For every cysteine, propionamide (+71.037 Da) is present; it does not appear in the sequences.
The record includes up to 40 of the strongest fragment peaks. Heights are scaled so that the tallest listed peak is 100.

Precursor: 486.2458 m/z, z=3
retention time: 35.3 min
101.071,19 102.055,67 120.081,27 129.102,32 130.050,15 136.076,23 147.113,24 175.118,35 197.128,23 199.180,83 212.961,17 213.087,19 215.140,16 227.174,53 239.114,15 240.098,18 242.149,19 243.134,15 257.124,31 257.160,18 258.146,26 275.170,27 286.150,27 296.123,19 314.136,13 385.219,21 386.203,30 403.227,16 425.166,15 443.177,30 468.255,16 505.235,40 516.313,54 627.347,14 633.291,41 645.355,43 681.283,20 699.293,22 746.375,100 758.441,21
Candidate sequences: {"QQPDTELEIQQK": "99%"}
Modified residues: none | Molecular formula: C61H101N17O24 | Calculated mass: 1455.7205 Da | Error: -3.4 ppm | Explained intensity: 50% | Bond coverage: 7 of 11 | From protein: Isoleucine--tRNA ligase, mitochondrial (IARS2, G3MWG4) | Order not fixed by the main ion series: P3-E6
Assigned peaks: [(147.113, "y1"), (275.170, "y2"), (403.227, "y3"), (516.313, "y4"), (645.355, "y5"), (758.441, "y6"), (257.124, "b2"), (699.293, "b6"), (129.102, "y1-H2O"), (257.160, "y2-H2O"), (258.146, "y2-NH3"), (385.219, "y3-H2O"), (386.203, "y3-NH3"), (627.347, "y5-H2O"), (239.114, "b2-H2O"), (240.098, "b2-NH3"), (681.283, "b6-H2O"), (101.071, "a1"), (296.123, "internal PDT-H2O"), (314.136, "internal PDT"), (443.177, "internal PDTE"), (102.055, "immonium E")]

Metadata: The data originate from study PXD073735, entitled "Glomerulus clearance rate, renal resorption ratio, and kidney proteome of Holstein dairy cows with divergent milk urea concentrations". Sample source (organism): Bos taurus. Proteolysis: trypsin. Spectra from Q Exactive HF.